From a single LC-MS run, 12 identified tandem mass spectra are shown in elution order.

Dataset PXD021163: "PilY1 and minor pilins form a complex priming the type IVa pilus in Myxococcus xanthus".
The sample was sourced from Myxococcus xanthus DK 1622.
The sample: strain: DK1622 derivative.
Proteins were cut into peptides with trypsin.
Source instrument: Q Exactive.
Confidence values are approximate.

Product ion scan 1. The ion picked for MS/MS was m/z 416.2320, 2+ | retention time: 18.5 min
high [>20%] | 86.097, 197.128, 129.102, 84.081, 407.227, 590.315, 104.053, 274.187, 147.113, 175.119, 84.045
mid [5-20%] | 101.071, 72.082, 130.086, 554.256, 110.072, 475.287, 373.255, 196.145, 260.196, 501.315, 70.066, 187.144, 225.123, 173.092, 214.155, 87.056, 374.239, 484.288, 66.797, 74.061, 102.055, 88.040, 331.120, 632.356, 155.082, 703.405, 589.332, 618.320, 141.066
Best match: QLDTNLK
P(correct): 99%
What each peak is: T immonium (74.061) | Q-NH3 immonium (84.045) | K-NH3 immonium (84.081) | L/I immonium (86.097) | N immonium (87.056) | D immonium (88.040) | a1 (101.071) | y1-H2O (129.102) | y1-NH3 (130.086) | y1 (147.113) | a2 (214.155) | b2-NH3 (225.123) | y2 (260.196) | y3 (374.239) | precursor-H2O²⁺ (407.227) | y4 (475.287) | b5-H2O (554.256) | y5 (590.315) | y6 (703.405)

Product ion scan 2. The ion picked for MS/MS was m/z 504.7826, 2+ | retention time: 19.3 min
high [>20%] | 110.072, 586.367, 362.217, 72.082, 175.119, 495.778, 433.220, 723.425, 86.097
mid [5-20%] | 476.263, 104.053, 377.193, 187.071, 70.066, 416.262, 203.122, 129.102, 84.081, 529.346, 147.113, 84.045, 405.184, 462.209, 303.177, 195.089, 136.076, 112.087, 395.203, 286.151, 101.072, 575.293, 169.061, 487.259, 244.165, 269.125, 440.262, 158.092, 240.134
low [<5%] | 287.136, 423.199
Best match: EGVHGIIQR
P(correct): 99%
What each peak is: V immonium (72.082) | E-H2O immonium (84.045) | L/I immonium (86.097) | Q immonium (101.072) | H immonium (110.072) | R-NH3 immonium (112.087) | y1-NH3 (158.092) | b2-H2O (169.061) | y1 (175.119) | b2 (187.071) | internal HG (195.089) | y2-NH3 (286.151) | y2 (303.177) | y6²⁺ (362.217) | a4 (395.203) | b4-H2O (405.184) | y3 (416.262) | b4 (423.199) | y8²⁺ (440.262) | b5-H2O (462.209) | precursor-H2O²⁺ (495.778) | y4 (529.346) | b6-H2O (575.293) | y5 (586.367) | y6 (723.425)

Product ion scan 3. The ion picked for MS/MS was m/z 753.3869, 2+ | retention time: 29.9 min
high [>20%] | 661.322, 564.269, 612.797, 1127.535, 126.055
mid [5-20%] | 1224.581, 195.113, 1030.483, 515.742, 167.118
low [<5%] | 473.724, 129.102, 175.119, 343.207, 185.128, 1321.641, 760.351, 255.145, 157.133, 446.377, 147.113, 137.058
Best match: ALPPPPSSTEGEAPR
P(correct): 90%
What each peak is: a2 (157.133) | b2-H2O (167.118) | y1 (175.119) | b2 (185.128) | internal PP (195.113) | y2-NH3 (255.145) | y3 (343.207) | y10²⁺ (515.742) | y11²⁺ (564.269) | y12²⁺ (612.797) | y13²⁺ (661.322) | y10 (1030.483) | y11 (1127.535) | y12 (1224.581) | y13 (1321.641)

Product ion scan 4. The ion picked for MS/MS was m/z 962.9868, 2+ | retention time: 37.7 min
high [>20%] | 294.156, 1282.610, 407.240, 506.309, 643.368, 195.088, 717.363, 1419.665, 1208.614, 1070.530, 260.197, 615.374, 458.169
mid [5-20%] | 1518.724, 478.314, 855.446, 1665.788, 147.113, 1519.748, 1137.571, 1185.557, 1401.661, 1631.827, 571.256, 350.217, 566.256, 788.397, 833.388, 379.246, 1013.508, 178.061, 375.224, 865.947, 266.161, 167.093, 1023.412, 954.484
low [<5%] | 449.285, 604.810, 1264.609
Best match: GHVIVHPDGPQAPNMDLK
P(correct): 99%
What each peak is: y1 (147.113) | a2 (167.093) | b2 (195.088) | y2 (260.197) | a3 (266.161) | b3 (294.156) | internal HVI (350.217) | y3 (375.224) | a4 (379.246) | b4 (407.240) | internal HVIV (449.285) | internal PNMD (458.169) | a5 (478.314) | b5 (506.309) | internal PDGPQA (566.256) | internal PNMDL (571.256) | b12²⁺ (604.810) | a6 (615.374) | b6 (643.368) | y6 (717.363) | y7 (788.397) | b16²⁺ (833.388) | b8 (855.446) | y16²⁺ (865.947) | y9 (1013.508) | y10 (1070.530) | b11 (1137.571) | y11 (1185.557) | b12 (1208.614) | y12-H2O (1264.609) | y12 (1282.610) | y13-H2O (1401.661) | y13 (1419.665) | y14 (1518.724) | y15 (1631.827) | b16 (1665.788)

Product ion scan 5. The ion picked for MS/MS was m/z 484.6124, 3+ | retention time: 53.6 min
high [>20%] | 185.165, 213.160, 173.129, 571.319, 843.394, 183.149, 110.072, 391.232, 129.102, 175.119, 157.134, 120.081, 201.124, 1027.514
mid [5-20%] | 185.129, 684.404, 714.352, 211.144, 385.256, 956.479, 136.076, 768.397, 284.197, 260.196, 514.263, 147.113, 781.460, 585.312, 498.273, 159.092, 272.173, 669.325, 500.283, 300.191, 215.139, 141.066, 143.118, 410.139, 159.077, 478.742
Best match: VIVLAIEESHVSR
P(correct): 99%
What each peak is: H immonium (110.072) | internal LA-CO (157.134) | y1 (175.119) | internal LA (185.129) | a2 (185.165) | b2 (213.160) | internal VLA (284.197) | y8²⁺ (478.742) | y4 (498.273) | y9²⁺ (514.263) | y5 (585.312) | y6 (714.352) | y7 (843.394) | y8 (956.479) | y9 (1027.514)
Probably co-isolated: ADPLADLPR/2 at m/z 484.26, with y2 (272.173) | y3 (385.256) | y4 (500.283) | y5 (571.319) | y6 (684.404) | y7 (781.460)

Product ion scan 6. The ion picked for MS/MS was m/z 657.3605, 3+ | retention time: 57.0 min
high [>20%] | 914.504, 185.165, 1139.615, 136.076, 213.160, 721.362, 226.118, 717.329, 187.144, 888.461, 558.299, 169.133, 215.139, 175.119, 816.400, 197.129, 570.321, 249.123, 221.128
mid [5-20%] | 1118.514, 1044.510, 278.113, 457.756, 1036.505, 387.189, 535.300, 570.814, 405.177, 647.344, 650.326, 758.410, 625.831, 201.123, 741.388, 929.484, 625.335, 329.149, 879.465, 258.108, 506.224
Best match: VIITFEQPQPGLSEAGKR
P(correct): 90%
What each peak is: y1 (175.119) | a2 (185.165) | internal IT-CO (187.144) | internal IT-H2O (197.129) | internal LS (201.123) | b2 (213.160) | internal IT (215.139) | internal TF-CO (221.128) | internal QP (226.118) | internal TF (249.123) | internal EQ (258.108) | internal GLSE (387.189) | internal FEQ (405.177) | y9²⁺ (457.756) | internal TFEQ (506.224) | y12-H2O²⁺ (625.335) | y12-NH3²⁺ (625.831) | y6 (647.344) | y16²⁺ (879.465) | y9 (914.504) | y11 (1139.615)

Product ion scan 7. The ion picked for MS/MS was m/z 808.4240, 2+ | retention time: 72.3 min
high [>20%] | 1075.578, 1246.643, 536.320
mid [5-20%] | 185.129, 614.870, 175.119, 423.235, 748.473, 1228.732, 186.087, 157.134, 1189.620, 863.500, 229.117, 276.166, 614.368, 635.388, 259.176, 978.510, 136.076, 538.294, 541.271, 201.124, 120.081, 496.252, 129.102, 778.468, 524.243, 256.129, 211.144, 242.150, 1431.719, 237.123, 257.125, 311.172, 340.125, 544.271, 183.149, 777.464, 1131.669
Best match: LAGQGNPDDLVLFTR
P(correct): 99%
What each peak is: F immonium (120.081) | a2 (157.134) | y1 (175.119) | b2 (185.129) | internal GQ (186.087) | internal DL-CO (201.124) | internal DL (229.117) | b3 (242.150) | internal AGQ (257.125) | y2 (276.166) | y3 (423.235) | b6-NH3 (524.243) | y4 (536.320) | y9²⁺ (538.294) | b6 (541.271) | y5 (635.388) | y6 (748.473) | y7 (863.500) | y9 (1075.578) | y10 (1189.620) | y11 (1246.643) | y13 (1431.719)

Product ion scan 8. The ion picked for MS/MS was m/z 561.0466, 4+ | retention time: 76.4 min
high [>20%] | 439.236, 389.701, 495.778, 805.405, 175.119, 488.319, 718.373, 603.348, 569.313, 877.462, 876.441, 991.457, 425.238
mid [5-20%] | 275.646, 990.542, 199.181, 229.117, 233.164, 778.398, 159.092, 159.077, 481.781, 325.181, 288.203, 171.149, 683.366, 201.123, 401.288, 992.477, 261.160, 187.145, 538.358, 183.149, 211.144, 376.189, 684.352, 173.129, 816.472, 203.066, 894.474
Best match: RAGHQVEVLFLDASDDSLIR
P(correct): 99%
What each peak is: internal AS (159.077) | internal SL-CO (173.129) | y1 (175.119) | internal SL (201.123) | internal SD (203.066) | internal VE (229.117) | internal LF-CO (233.164) | internal LF (261.160) | b5²⁺ (275.646) | y2 (288.203) | b6²⁺ (325.181) | internal FLD (376.189) | b7²⁺ (389.701) | y3 (401.288) | b8²⁺ (439.236) | y4 (488.319) | b9²⁺ (495.778) | b10²⁺ (569.313) | y5 (603.348) | b12²⁺ (683.366) | y6 (718.373) | b7 (778.398) | y7 (805.405) | y8 (876.441) | b8 (877.462) | b9 (990.542)

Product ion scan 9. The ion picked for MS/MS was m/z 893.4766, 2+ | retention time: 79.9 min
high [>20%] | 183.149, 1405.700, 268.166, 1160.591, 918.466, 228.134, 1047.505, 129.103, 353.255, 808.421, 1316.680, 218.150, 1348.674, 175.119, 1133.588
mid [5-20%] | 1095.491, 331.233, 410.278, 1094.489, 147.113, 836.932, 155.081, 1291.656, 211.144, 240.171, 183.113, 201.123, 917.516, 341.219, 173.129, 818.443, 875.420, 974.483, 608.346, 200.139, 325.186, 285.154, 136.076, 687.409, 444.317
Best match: LGPIGGGTSEVMNEIIAK
P(correct): 99%
What each peak is: y1-H2O (129.103) | y1 (147.113) | y2-H2O (200.139) | y2-NH3 (201.123) | y2 (218.150) | internal IGG (228.134) | a3 (240.171) | b3 (268.166) | internal IGGG (285.154) | internal GPIG (325.186) | y3 (331.233) | y4 (444.317) | y6 (687.409) | y16²⁺ (808.421) | y7 (818.443) | y17²⁺ (836.932) | y8 (917.516) | y10 (1133.588) | y12 (1291.656) | y13 (1348.674) | y14 (1405.700)

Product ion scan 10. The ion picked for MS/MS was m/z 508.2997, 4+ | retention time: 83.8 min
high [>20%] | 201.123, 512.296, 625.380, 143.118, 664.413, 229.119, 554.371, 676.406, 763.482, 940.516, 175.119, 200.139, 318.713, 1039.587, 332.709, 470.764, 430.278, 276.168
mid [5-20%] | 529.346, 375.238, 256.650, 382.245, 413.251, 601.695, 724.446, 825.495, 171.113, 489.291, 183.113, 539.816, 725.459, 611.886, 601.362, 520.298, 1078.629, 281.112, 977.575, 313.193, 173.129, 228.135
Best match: VEPSRLPIVVDTVLHVTR
P(correct): 99%
What each peak is: y1 (175.119) | a2 (201.123) | b2 (229.119) | y4²⁺ (256.650) | y2 (276.168) | y5²⁺ (313.193) | y3 (375.238) | y7²⁺ (413.251) | y8²⁺ (470.764) | y4 (512.296) | y9²⁺ (520.298) | y16³⁺ (601.362) | y16³⁺+i (601.695) | y5 (625.380) | internal PSRLPI (664.413) | y6 (724.446) | y7 (825.495) | y8 (940.516) | y9 (1039.587)

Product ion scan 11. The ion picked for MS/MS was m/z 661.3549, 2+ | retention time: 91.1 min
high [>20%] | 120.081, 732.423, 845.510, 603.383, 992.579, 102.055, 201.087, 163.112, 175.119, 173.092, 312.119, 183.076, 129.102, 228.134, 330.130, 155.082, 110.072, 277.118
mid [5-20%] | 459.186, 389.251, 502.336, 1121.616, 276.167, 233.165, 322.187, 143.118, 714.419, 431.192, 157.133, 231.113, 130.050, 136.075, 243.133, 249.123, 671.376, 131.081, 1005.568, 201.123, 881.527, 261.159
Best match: EAEFLETLLTR
P(correct): 99%
What each peak is: a1 (102.055) | F immonium (120.081) | a2 (173.092) | y1 (175.119) | b2-H2O (183.076) | b2 (201.087) | internal FL-CO (233.165) | internal LE (243.133) | internal EF-CO (249.123) | internal FL (261.159) | y2 (276.167) | internal EF (277.118) | b3-H2O (312.119) | b3 (330.130) | y3 (389.251) | b4-H2O (459.186) | y4 (502.336) | y5 (603.383) | y6-H2O (714.419) | y6 (732.423) | y7 (845.510) | y8 (992.579) | y9 (1121.616)

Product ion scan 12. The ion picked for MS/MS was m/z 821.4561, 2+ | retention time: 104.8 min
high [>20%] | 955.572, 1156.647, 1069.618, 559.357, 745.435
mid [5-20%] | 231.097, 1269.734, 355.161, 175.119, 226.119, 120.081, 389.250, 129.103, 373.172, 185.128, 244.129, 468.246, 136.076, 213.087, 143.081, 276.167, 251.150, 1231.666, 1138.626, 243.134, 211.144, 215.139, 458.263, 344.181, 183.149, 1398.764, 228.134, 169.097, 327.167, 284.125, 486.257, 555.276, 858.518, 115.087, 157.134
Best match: AATELSNPIWGLLTR
P(correct): 90%
What each peak is: a2 (115.087) | b2 (143.081) | y1 (175.119) | internal PI-CO (183.149) | internal PI (211.144) | internal TE-H2O (213.087) | internal LT (215.139) | b3-H2O (226.119) | internal TE (231.097) | internal EL (243.134) | b3 (244.129) | y2 (276.167) | internal TEL (344.181) | b4-H2O (355.161) | b4 (373.172) | y3 (389.250) | a5 (458.263) | b5-H2O (468.246) | b5 (486.257) | b6-H2O (555.276) | y5 (559.357) | y6 (745.435) | y7 (858.518) | y8 (955.572) | y9 (1069.618) | y10-H2O (1138.626) | y10 (1156.647) | y11 (1269.734) | y12 (1398.764)